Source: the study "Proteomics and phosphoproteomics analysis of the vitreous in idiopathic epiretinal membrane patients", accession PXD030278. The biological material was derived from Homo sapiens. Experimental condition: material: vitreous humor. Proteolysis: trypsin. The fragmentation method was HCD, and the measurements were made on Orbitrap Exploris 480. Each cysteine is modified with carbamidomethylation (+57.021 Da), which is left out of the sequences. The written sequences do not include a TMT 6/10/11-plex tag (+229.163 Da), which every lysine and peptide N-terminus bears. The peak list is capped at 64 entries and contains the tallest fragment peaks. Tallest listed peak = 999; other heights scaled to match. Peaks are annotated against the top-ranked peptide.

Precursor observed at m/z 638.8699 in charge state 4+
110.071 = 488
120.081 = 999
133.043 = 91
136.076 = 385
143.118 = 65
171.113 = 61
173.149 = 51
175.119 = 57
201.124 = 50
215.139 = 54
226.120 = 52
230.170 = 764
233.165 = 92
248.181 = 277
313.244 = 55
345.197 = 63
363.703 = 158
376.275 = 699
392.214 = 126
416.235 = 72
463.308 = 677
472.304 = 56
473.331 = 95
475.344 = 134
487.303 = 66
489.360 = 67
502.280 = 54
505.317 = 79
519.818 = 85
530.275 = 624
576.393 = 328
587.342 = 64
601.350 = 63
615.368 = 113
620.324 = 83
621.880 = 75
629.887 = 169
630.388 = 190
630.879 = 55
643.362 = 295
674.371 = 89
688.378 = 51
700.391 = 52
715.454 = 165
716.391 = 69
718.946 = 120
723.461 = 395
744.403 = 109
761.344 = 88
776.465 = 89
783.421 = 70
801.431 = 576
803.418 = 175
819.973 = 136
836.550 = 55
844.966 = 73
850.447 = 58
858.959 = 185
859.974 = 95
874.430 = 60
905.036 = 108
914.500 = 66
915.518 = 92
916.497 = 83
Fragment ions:
120.081,F immonium
143.118,int(GL-CO)
171.113,int(GL)
201.124,int(LS)
215.139,int(LT)
230.170,whole tag
345.197,b1
376.275,y1
416.235,b2
463.308,y2
502.280,a3
530.275,b3
576.393,y3
601.350,int(NKE)
615.368,a4
643.362,b4
674.371,int(SDNK)
718.946,y8^2
723.461,y4
744.403,b5
776.465,y9^2
783.421,b6-H2O
801.431,b6
819.973,y10^2
836.550,y5
850.447,b12-NH3^2
858.959,b12^2
905.036,y12^2
914.500,b7
915.518,b13^2
Candidates, best first:
1) DANLTGLSDNKEIFLSK	near certain
Molecular formula: C105[13C]12H193N24[15N]3O35
Theoretical neutral mass: 2551.4466 Da
Mass error: +1.5 ppm
Matched intensity: 64%
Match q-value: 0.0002
Protein's organism: Homo sapiens
Precursor neutral mass: 2551.450 Da